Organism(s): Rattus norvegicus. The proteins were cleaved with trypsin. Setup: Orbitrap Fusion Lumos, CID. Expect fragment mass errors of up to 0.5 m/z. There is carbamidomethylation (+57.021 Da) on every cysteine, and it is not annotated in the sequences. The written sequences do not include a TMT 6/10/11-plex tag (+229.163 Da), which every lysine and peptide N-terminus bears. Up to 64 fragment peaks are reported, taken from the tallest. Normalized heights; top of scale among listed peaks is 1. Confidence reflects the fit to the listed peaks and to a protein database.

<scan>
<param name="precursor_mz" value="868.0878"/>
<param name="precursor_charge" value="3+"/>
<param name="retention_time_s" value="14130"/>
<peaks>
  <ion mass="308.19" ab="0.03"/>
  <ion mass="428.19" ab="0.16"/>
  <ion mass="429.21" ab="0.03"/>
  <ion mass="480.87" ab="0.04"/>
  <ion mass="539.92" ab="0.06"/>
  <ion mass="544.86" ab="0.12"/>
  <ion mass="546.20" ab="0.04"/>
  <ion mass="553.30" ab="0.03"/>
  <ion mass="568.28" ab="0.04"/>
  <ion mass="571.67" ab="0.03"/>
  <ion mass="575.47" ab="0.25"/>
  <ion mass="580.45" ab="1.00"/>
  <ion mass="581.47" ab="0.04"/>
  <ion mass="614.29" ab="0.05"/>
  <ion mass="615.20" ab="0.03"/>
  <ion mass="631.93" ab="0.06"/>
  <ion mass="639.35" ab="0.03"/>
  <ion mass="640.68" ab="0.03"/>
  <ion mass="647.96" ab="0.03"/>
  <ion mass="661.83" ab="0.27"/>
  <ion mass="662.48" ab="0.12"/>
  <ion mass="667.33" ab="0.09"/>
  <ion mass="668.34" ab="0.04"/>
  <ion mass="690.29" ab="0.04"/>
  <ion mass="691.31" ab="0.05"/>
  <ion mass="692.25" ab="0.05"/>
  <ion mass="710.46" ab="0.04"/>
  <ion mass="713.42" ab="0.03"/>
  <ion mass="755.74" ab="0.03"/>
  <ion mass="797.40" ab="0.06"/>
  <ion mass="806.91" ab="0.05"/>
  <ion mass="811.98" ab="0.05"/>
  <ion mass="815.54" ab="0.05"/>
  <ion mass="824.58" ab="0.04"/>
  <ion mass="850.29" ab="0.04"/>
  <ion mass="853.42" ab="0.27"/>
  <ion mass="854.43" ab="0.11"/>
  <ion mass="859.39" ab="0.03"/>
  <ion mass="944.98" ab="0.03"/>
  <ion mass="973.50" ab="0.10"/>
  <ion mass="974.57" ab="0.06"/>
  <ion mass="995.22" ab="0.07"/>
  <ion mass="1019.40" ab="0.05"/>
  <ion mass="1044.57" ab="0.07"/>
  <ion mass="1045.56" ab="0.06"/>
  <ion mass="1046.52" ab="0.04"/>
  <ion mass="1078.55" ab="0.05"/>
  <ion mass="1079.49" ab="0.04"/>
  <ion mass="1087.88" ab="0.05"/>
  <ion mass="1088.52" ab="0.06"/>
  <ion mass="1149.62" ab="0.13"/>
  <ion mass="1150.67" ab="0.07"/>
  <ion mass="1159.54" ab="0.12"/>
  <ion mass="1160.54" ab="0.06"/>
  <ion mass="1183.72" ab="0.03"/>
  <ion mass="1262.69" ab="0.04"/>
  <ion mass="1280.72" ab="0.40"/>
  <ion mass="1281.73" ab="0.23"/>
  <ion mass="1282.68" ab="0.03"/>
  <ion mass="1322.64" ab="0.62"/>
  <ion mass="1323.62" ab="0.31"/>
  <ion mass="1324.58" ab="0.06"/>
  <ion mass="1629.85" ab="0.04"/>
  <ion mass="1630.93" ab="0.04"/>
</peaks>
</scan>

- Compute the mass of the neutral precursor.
  2601.242 Da [(m/z − 1.00728) × 3].

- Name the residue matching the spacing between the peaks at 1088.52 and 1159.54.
  The residue mass of alanine (A) is 71.04, which matches the gap of 71.02.

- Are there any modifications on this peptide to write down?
  Yes, the peptide bears oxidation on M4.

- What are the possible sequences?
  YCPM(+15.99)YQAYPPLPYVGEPQAL - 98%

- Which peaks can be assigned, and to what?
  y4	428.19
y4+i	429.21
b6²⁺	544.86
b2	553.30
b7²⁺	580.45
y6	614.29
b8²⁺	661.83
y7	713.42
b4	797.40
b11²⁺	815.54
y9	973.50
y9+i	974.57
b14²⁺	995.22
b6	1088.52
b7	1159.54
b7+i	1160.54
y11	1183.72
y12-H2O	1262.69
y12	1280.72
y12+i	1281.73
b8	1322.64
b8+i	1323.62
b11	1629.85
b11+i	1630.93

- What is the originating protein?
  Alpha-1-macroglobulin (A1m, Q63041), residues 688 to 707; it is shared, with other genes numbering 1.

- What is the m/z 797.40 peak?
  m/z 797.40 is labelled b4, which refers to the first 4 residues (YCPM), charge 1+.

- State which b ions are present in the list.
  b2, b4, b6, b7, b8, b11 and b14.

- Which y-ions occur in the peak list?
  y4, y6, y7, y9, y11 and y12.